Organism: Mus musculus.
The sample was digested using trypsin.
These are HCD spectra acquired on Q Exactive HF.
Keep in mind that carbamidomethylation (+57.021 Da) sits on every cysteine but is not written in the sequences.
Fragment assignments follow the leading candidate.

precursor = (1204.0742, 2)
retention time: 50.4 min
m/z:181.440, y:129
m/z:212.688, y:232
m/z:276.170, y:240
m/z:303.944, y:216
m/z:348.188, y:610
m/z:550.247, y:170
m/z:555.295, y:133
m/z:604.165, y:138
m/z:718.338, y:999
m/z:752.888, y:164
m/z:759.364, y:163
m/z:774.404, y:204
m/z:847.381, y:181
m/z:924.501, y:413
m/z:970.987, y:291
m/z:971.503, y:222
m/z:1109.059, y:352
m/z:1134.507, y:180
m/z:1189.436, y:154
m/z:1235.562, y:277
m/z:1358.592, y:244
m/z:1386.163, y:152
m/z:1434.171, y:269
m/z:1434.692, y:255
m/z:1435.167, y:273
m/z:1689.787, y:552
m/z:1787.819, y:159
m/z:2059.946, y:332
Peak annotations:
mz,ion
348.188,y4
550.247,y6 +SD
718.338,y8 +PA
847.381,y9 +E
1134.507,y11 +WT
1235.562,y12 +T
759.364,b7
2059.946,b19
Call: VSDVSRDSVNLTWTEPASDGGSK - 90%
PTMs: none | Elemental formula: C100H159N29O40 | Explained intensity: 38% | Bonds covered: 7 of 22 | Taxon: Mus musculus